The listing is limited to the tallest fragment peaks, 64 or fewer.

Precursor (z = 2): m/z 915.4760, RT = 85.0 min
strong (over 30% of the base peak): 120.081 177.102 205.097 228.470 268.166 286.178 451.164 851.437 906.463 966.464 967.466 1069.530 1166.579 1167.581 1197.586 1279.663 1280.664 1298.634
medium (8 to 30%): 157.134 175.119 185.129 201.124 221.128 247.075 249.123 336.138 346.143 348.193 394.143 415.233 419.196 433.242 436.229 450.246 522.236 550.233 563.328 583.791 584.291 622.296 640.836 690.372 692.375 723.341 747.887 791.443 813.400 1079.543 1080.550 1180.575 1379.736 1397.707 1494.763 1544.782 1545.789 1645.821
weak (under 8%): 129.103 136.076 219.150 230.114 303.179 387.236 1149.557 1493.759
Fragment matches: 175.12 [y1 +R] | 303.18 [y2 +Q] | 450.25 [y3 +F] | 563.33 [y4 +L] | 692.38 [y5 +E] | 791.44 [y6 +V] | 906.46 [y7 +D] | 1069.53 [y8 +Y] | 1197.59 [y9 +Q] | 1298.63 [y10 +T] | 1397.71 [y11 +V] | 1544.78 [y12 +F] | 1645.82 [y13 +T] | 185.13 [b2 +AI] | 286.18 [b3 +T] | 433.24 [b4 +F] | 1180.58 [y9-NH3] | 268.17 [b3-H2O] | 415.23 [b4-H2O] | 157.13 [a2] | 348.19 [TFV internal] | 120.08 [F immonium] | 136.08 [Y immonium] | 1545.79 [y12 M+1]
Possible sequences:
1. AITFVTQYDVELFQR (99%)
PTMs: none; Formula: C85H128N20O25; Theoretical neutral mass: 1828.9359 Da; Intensity explained: 38%; Cleavages seen: 13 of 14; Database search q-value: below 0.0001; From protein: Probable ATP-dependent RNA helicase DDX47 (DDX47, Q9H0S4); Protein positions: 363-377; Organism: Homo sapiens; Precursor neutral mass: 1828.937 Da; Stretches of unproven order: A1-I2

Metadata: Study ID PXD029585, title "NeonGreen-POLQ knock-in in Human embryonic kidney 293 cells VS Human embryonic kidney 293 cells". Sample source (organism): Homo sapiens. Sample details: strain: HEK-293T; material: nuclear extract; extract: mNeonGreen-Trap immunoprecipitation. The protease here was trypsin. Fragmentation by HCD; spectra measured on Orbitrap Exploris 480.